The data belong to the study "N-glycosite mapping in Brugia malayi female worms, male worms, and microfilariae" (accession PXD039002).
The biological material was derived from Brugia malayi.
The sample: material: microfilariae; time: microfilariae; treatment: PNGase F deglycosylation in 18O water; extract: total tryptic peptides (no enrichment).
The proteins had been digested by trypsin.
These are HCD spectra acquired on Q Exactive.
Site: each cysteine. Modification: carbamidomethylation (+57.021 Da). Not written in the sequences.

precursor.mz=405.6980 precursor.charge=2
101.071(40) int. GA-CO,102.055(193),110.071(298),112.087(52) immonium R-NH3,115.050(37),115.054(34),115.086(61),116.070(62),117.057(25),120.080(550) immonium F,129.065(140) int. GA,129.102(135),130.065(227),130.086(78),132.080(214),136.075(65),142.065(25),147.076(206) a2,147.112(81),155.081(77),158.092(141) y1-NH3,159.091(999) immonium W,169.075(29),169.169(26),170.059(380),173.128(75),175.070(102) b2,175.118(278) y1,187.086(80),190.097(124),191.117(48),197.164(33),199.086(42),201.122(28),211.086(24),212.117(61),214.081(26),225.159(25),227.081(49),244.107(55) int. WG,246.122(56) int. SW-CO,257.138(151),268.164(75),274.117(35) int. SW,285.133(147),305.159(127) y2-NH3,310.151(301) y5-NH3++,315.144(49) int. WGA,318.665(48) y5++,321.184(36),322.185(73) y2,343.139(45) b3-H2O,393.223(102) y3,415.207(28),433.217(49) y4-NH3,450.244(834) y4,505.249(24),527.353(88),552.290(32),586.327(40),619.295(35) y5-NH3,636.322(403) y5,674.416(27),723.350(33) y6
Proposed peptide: SSWGAFR
Reliability: confident
Chemical formula: C37H51N11O10
Precursor error: -0.7 ppm
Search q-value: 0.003
Residues whose order the peaks leave open: none